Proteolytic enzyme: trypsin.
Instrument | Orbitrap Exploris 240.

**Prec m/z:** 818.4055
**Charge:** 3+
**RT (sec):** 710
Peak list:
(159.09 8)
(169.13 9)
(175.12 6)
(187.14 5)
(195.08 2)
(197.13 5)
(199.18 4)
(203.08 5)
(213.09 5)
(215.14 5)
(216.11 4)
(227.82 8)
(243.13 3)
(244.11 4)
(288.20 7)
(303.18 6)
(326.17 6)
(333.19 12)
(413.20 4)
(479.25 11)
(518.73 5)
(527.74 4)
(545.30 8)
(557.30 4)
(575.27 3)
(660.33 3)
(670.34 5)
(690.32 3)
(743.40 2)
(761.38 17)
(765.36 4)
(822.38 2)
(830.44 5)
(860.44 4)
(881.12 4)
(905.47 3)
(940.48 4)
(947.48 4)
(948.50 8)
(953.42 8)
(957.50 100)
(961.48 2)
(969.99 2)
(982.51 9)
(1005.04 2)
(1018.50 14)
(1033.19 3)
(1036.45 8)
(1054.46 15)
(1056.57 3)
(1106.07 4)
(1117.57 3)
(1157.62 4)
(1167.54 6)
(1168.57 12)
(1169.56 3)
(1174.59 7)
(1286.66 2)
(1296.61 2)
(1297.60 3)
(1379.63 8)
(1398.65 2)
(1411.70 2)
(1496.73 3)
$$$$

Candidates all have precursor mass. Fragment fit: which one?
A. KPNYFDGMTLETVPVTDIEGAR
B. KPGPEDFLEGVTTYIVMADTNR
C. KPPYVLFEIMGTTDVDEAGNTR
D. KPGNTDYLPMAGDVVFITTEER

The answer is A. Matched fragment ions of the b and y series: 17 for A, 1 for B, 1 for C and 1 for D.

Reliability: 99%
Annotated peaks: y(1) +R at 175.12; y(3) +GA at 303.18; y(5) +IE at 545.30; y(6) +D at 660.33; y(7) +T at 761.38; y(8) +V at 860.44; y(9) +P at 957.50; y(9)(2+) at 479.25; y(10) +V at 1056.57; y(11) +T at 1157.62; y(12) +E at 1286.66; b(6) at 765.36; b(7) +G at 822.38; b(8) +M at 953.42; b(9) +T at 1054.46; b(9)(2+) at 527.74; b(10) +L at 1167.54; y(9)-NH3 at 940.48; b(9)-H2O at 1036.45; b(9)-H2O(2+) at 518.73; b(10)-H2O(2+) at 575.27; b(12)-H2O at 1379.63; b(12)-H2O(2+) at 690.32; int. VP-CO at 169.13; int. TL-CO at 187.14; int. VP at 197.13; int. TL at 215.14; int. LE at 243.13; int. PVTD at 413.20